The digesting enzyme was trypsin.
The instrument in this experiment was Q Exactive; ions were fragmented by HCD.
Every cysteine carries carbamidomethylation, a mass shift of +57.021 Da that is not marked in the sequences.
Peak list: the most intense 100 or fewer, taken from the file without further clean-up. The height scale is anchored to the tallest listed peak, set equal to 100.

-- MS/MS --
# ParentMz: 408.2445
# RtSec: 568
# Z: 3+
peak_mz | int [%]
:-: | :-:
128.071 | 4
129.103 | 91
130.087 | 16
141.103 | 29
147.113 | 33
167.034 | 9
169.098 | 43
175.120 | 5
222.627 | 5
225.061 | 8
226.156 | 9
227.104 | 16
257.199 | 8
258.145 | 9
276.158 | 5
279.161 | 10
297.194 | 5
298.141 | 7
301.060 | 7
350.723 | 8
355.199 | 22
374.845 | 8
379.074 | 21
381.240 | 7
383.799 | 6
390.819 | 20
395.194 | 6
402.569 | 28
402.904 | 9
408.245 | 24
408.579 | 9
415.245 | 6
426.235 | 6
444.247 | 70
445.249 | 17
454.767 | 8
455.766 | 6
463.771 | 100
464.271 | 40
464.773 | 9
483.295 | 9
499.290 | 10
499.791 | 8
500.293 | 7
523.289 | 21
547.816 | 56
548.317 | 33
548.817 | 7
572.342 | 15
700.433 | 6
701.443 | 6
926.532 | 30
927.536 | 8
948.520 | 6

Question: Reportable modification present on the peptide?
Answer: No modification to report.

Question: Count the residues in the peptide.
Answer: 11 residues long.

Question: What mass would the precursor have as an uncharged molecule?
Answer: 1221.712 Da [(m/z − 1.00728) × 3].

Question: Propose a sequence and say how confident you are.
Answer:
1. KPAPEKKPAEK, very high, 99%

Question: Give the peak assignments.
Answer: 129.103 is y1-H2O | 130.087 is y1-NH3 | 141.103 is PA-CO internal | 147.113 is y1 | 169.098 is PA internal | 222.627 is y4++ | 226.156 is b2 | 227.104 is PE internal | 257.199 is KK internal | 258.145 is y2-H2O | 276.158 is y2 | 297.194 is b3 | 298.141 is APE internal | 350.723 is y6++ | 355.199 is PEK internal | 381.240 is b7-H2O++ | 395.194 is PAPE internal | 402.569 is p-NH3+++ | 402.904 is p-NH3+++ 13C | 408.245 is p+++ | 408.579 is p+++ 13C | 415.245 is y7++ | 426.235 is y4-H2O | 444.247 is y4 | 445.249 is y4 13C | 454.767 is y8-H2O++ | 463.771 is y8++ | 464.271 is y8++ 13C | 464.773 is y8++ 13C2 | 483.295 is PEKK internal | 499.290 is y9++ | 499.791 is y9++ 13C | 500.293 is y9++ 13C2 | 523.289 is b5 | 547.816 is y10++ | 548.317 is y10++ 13C | 548.817 is y10++ 13C2 | 572.342 is y5 | 700.433 is y6 | 926.532 is y8 | 927.536 is y8 13C